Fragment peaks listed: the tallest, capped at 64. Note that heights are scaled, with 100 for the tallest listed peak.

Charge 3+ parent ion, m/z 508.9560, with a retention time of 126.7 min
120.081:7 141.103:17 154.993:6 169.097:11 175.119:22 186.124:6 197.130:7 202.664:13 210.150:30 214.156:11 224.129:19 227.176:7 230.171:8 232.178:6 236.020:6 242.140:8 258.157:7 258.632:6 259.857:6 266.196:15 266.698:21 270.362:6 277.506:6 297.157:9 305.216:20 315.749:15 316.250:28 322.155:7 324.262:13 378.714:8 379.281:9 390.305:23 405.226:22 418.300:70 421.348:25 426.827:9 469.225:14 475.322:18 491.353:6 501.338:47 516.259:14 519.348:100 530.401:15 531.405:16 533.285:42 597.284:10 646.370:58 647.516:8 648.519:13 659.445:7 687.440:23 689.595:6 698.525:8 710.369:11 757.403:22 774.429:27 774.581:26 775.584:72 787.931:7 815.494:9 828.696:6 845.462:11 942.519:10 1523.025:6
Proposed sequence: [TMTpro]-LTPAQLQFM[Oxidation]R
Estimated confidence: 0.99
Modifications: a TMTpro tag on the N-terminus and oxidation on M9
Molecular formula: C62[13C]7H114N16[15N]2O18S
Calculated mass: 1523.8455 Da
Explained intensity: 50%
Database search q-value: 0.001
Protein match: Cytochrome c oxidase assembly factor 3 homolog, mitochondrial (Coa3, Q9D2R6)
Residues: 30-39
Organism: Mus musculus
Neutral mass: 1523.846 Da
Order taken from the database: P3-A4
Peak labels:
F immonium	120.081
y1	175.119
y2-CH4SO	258.157
internal PAQ	297.157
whole tag	305.216
y2	322.155
a1	390.305
y3-CH4SO	405.226
b1	418.300
y3	469.225
a2	491.353
b2-H2O	501.338
b2	519.348
y4-CH4SO	533.285
y4	597.284
y5-CH4SO	646.370
a4	659.445
b4	687.440
y5	710.369
y6-CH4SO	774.429
b5	815.494
y7-CH4SO	845.462
y8-CH4SO	942.519

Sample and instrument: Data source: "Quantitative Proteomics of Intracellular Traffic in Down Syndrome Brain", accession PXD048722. Sample species: Mus musculus. Sample details: strain: Ts65Dn x B6C3F1 offspring; material: cerebral cortex synaptic fraction; extract: Triton-insoluble synaptic fraction. Protein digestion was performed with trypsin. MS used: Orbitrap Fusion.